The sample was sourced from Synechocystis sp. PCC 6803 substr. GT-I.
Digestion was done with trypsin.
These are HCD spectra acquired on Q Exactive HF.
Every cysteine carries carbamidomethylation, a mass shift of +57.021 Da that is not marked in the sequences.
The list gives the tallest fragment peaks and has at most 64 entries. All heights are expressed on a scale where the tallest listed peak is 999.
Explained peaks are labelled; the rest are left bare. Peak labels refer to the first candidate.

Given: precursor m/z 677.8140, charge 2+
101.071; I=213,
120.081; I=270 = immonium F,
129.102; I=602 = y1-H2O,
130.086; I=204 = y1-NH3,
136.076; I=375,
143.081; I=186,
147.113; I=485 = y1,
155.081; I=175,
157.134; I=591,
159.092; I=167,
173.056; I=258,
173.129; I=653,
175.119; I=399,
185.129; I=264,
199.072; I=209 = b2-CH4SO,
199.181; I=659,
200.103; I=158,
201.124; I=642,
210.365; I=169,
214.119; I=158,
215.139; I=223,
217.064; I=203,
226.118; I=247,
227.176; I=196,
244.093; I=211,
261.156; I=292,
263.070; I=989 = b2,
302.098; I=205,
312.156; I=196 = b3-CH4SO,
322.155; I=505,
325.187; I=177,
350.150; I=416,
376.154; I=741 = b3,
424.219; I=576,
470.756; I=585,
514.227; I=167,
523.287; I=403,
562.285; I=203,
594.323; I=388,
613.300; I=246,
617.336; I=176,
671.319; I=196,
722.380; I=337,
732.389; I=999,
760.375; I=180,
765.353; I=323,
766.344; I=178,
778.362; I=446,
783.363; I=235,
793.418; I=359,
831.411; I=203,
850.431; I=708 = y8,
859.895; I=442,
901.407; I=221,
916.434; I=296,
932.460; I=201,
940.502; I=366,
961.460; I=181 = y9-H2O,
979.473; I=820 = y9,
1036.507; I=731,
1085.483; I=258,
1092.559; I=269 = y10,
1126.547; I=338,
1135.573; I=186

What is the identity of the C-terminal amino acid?
K, lysine.

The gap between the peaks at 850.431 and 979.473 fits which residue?
Between the peaks lies a gap of 129.042, matching glutamate (E), for which the residue mass is 129.043.

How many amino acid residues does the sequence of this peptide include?
The peptide has 12 residues.

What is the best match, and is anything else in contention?
#1 M(+15.99)DIEGAEFDAIK | 0.99